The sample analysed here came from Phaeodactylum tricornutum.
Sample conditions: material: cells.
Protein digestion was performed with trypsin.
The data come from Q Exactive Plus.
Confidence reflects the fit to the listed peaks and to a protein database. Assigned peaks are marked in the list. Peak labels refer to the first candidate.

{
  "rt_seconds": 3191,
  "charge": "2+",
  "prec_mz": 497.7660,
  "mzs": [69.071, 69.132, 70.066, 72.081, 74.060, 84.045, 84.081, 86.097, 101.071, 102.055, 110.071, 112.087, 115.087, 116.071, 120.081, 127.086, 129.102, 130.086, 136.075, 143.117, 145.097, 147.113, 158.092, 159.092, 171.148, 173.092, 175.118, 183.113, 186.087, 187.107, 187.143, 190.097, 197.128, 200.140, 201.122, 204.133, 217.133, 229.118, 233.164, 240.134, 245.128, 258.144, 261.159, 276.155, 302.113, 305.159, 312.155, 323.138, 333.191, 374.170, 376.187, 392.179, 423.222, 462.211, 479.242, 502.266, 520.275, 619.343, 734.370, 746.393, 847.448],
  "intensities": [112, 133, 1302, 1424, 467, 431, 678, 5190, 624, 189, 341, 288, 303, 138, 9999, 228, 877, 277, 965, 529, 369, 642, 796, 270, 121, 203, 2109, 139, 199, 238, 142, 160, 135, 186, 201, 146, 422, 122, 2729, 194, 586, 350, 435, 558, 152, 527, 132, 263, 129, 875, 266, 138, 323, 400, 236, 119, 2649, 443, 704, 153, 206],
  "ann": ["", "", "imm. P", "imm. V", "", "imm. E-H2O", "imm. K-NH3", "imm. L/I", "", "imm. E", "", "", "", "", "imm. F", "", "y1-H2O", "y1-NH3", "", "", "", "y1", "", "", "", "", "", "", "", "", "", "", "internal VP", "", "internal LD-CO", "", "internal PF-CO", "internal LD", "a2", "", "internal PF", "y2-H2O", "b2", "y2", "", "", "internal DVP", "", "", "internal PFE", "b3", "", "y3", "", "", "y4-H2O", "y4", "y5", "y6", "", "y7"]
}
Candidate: FLDVPFEK
Conf.: 0.99
Molecular formula: C49H71N9O13; Calculated monoisotopic mass: 993.5171 Da; Explained intensity: 74%; Backbone bonds with an ion: 7 of 7; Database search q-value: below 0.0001